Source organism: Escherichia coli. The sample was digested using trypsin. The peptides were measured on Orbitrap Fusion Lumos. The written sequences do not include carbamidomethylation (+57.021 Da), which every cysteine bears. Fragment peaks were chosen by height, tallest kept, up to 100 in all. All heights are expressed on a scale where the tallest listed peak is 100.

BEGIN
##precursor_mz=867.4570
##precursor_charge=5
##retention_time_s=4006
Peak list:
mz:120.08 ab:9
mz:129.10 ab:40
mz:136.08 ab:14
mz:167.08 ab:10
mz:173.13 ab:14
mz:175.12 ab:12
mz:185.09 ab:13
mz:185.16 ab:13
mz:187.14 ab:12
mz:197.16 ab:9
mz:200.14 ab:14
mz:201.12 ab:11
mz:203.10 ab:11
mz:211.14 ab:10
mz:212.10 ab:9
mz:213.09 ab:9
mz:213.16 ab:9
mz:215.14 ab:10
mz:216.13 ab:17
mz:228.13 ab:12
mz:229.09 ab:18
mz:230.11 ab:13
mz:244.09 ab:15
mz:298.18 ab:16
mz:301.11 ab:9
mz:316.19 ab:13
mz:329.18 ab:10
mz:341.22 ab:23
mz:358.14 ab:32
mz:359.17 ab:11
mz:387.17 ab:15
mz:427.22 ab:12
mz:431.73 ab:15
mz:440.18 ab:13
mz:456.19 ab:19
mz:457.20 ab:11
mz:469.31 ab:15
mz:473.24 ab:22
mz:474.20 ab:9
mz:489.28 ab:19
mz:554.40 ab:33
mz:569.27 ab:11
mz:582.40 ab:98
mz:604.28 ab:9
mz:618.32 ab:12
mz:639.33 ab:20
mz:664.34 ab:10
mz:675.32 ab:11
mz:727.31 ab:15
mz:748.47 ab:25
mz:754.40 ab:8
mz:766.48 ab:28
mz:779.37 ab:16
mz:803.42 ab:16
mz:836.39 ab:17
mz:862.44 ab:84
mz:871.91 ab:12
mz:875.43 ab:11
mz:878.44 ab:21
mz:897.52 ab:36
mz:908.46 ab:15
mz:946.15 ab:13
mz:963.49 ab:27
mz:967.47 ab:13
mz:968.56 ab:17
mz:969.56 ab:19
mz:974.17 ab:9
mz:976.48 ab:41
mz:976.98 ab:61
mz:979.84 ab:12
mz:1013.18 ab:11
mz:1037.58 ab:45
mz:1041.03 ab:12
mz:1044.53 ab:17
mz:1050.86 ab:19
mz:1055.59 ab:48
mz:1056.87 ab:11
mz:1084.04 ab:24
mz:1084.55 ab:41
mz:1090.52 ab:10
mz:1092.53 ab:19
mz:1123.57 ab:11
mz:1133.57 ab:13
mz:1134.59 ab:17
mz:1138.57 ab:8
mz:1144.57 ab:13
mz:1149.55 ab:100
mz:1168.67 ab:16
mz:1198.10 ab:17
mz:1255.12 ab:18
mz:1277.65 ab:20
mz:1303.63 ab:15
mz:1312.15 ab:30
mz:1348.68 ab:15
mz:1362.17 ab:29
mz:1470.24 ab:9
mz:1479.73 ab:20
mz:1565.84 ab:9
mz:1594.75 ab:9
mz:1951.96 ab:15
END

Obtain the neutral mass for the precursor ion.
4332.249 Da, where the mass equals 5 times (m/z − 1.00728).

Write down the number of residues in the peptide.
The peptide is 39 residues long.

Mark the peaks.
120.08 (imm(F)), 167.08 (internal PS-H2O), 173.13 (internal SI-CO), 175.12 (y1), 185.09 (internal PS), 185.16 (internal LV-CO), 187.14 (internal TL-CO), 200.14 (internal AK), 201.12 (internal SI), 203.10 (internal TT), 211.14 (internal IP), 212.10 (internal QT-H2O), 213.16 (internal LV), 215.14 (internal TL), 216.13 (internal SK), 228.13 (internal LN), 229.09 (internal NN), 230.11 (internal QT), 244.09 (internal NE), 298.18 (internal IPS), 316.19 (internal TTL), 329.18 (internal SIQ), 341.22 (internal LNL), 358.14 (internal NNE), 387.17 (internal PSMA), 431.73 (y7++), 457.20 (internal VNNE), 469.31 (b4), 473.24 (y8-H2O++), 474.20 (internal PSMAS), 489.28 (y4), 554.40 (a5), 582.40 (b5), 604.28 (internal PLFDM), 618.32 (y5), 639.33 (y11++), 675.32 (internal PLFDMA), 748.47 (b7-H2O), 766.48 (b7), 862.44 (y7), 897.52 (b8), 963.49 (y8), 967.47 (y17-H2O++), 968.56 (b9), 969.56 (b9 13C), 976.48 (y17++), 976.98 (y17++ 13C), 1013.18 (y27+++), 1037.58 (b10-H2O), 1055.59 (b10), 1084.04 (y19++), 1084.55 (y19++ 13C), 1092.53 (y9), 1133.57 (y20++), 1149.55 (y10), 1168.67 (b11), 1198.10 (y21++), 1255.12 (y22++), 1277.65 (y11), 1303.63 (y23-NH3++), 1312.15 (y23++), 1348.68 (y12), 1479.73 (y13), 1594.75 (y14), 1951.96 (y17)

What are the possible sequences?
KLNLIPSMASIQTTLVNNEVSKPLFDMAKGETPFEINSR
Posterior probability: 0.99
Competing matches: none found